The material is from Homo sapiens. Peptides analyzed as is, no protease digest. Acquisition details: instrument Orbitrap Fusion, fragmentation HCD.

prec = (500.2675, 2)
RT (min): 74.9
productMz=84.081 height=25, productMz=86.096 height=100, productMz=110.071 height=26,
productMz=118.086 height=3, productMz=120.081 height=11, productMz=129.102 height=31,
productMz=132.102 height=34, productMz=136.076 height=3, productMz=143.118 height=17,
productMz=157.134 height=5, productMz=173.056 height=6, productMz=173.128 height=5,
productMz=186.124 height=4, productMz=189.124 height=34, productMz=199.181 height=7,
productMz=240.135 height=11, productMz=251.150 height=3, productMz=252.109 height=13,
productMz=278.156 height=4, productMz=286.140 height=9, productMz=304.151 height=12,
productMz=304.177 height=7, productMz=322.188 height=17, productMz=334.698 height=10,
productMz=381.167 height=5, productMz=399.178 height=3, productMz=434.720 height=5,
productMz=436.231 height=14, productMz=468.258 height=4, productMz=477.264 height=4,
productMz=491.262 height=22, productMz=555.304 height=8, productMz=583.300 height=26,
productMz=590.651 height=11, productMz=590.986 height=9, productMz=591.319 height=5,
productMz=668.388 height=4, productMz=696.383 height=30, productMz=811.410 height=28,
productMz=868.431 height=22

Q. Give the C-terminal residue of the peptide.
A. L/I (leucine or isoleucine).

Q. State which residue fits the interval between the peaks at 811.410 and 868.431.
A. The difference is 57.021, which corresponds to glycine (G), residue mass 57.021.

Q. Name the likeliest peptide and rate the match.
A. ALHNFIDGL, 99%

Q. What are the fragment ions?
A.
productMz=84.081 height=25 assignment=none, productMz=86.096 height=100 assignment=Imm-L/I, productMz=110.071 height=26 assignment=Imm-H,
productMz=118.086 height=3 assignment=none, productMz=120.081 height=11 assignment=Imm-F, productMz=129.102 height=31 assignment=none,
productMz=132.102 height=34 assignment=y1, productMz=136.076 height=3 assignment=none, productMz=143.118 height=17 assignment=none,
productMz=157.134 height=5 assignment=a2, productMz=173.056 height=6 assignment=int(DG), productMz=173.128 height=5 assignment=none,
productMz=186.124 height=4 assignment=none, productMz=189.124 height=34 assignment=y2, productMz=199.181 height=7 assignment=none,
productMz=240.135 height=11 assignment=none, productMz=251.150 height=3 assignment=int(LH), productMz=252.109 height=13 assignment=int(HN),
productMz=278.156 height=4 assignment=none, productMz=286.140 height=9 assignment=y3-H2O, productMz=304.151 height=12 assignment=y3,
productMz=304.177 height=7 assignment=b3-H2O, productMz=322.188 height=17 assignment=b3, productMz=334.698 height=10 assignment=none,
productMz=381.167 height=5 assignment=none, productMz=399.178 height=3 assignment=int(HNF), productMz=434.720 height=5 assignment=b8^2,
productMz=436.231 height=14 assignment=b4, productMz=468.258 height=4 assignment=none, productMz=477.264 height=4 assignment=none,
productMz=491.262 height=22 assignment=precursor-H2O^2, productMz=555.304 height=8 assignment=a5, productMz=583.300 height=26 assignment=b5,
productMz=590.651 height=11 assignment=none, productMz=590.986 height=9 assignment=none, productMz=591.319 height=5 assignment=none,
productMz=668.388 height=4 assignment=a6, productMz=696.383 height=30 assignment=b6, productMz=811.410 height=28 assignment=b7,
productMz=868.431 height=22 assignment=b8

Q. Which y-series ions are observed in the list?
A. y1, y2 and y3.

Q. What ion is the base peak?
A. m/z 86.096: Imm-L/I, the immonium ion of leucine or isoleucine.

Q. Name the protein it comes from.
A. Metal cation symporter ZIP8 (SLC39A8, Q9C0K1), residues 312 to 320.